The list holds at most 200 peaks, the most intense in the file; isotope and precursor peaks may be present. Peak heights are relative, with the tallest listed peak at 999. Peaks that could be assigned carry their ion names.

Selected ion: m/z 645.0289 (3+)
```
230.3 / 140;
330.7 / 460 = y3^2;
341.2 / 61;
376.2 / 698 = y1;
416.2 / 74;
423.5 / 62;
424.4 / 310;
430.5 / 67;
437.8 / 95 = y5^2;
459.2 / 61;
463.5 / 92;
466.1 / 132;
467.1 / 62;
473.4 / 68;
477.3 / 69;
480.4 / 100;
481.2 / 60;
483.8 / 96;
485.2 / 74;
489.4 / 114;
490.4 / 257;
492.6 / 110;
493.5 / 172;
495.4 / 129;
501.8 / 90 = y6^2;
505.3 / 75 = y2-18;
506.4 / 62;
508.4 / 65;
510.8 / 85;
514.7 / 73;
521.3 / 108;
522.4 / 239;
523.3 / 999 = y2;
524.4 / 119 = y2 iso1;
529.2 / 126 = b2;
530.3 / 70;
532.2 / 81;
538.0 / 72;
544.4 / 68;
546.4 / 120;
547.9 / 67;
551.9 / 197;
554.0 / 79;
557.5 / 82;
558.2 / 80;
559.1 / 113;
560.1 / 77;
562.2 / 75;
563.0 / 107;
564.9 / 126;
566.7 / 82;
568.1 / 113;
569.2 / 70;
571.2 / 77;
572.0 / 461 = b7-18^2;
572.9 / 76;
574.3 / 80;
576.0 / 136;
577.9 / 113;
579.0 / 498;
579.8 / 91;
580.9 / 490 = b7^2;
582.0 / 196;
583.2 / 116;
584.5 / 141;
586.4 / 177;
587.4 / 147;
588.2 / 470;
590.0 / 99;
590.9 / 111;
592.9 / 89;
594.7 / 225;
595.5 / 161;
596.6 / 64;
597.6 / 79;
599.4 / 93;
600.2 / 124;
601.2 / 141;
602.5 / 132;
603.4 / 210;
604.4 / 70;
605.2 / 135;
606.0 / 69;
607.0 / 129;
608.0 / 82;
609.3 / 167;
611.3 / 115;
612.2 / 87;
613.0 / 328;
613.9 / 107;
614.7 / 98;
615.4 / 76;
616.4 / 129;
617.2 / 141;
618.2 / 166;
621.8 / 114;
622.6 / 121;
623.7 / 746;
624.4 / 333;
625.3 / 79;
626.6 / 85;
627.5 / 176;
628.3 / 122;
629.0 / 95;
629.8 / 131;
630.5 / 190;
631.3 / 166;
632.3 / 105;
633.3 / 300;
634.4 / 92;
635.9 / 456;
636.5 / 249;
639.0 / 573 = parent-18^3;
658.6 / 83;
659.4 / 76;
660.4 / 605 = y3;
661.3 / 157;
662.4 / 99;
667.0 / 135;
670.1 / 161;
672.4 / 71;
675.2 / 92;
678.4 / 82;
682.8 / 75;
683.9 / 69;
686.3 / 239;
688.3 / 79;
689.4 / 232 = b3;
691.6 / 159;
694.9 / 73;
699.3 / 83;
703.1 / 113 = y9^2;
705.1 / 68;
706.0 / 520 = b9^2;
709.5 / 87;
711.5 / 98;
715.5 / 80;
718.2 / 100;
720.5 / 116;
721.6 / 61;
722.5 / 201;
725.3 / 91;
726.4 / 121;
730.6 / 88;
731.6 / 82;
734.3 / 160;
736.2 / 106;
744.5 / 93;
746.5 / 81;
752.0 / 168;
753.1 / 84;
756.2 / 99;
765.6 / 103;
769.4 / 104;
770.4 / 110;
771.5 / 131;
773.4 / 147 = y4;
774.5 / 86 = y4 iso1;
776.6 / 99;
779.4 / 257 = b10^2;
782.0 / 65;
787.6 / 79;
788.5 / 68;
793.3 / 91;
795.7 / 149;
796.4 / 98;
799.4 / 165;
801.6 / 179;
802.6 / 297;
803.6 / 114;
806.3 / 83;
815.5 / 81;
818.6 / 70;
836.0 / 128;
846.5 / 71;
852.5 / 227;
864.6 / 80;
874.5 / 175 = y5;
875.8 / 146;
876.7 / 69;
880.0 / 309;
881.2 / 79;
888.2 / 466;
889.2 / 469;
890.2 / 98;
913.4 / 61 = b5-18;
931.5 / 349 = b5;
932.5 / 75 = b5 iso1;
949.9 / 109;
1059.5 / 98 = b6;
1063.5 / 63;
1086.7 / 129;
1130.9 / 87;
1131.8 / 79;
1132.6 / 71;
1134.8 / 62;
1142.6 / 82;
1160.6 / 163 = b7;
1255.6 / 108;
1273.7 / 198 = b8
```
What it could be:
1. (tmt)-LWC(cam)IEQTLHFK(tmt) 0.99
Formula: C85[13C]8H143N19[15N]2O21S
Monoisotopic mass: 1932.0697 Da
Mass error: -2.5 ppm
Matched intensity: 24%
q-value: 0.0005
Protein match: Adenosylhomocysteinase (Ahcy, P10760)
Residues: 111-121
Species: Rattus norvegicus
Termini: one end was not made by the enzyme
Order not fixed by the main ion series: L1-W2, I4-E5

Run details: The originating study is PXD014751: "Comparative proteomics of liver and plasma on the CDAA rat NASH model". The material is from Rattus norvegicus. Sample details: strain: Han Wistar (RjHan:WI); time: 12 weeks on diet; diet: CDAA and CSAA animals mixed in one TMT plex. Protease used: trypsin. Fragmentation by CID; spectra measured on Orbitrap Fusion Lumos. Fragment tolerance: 0.5 m/z.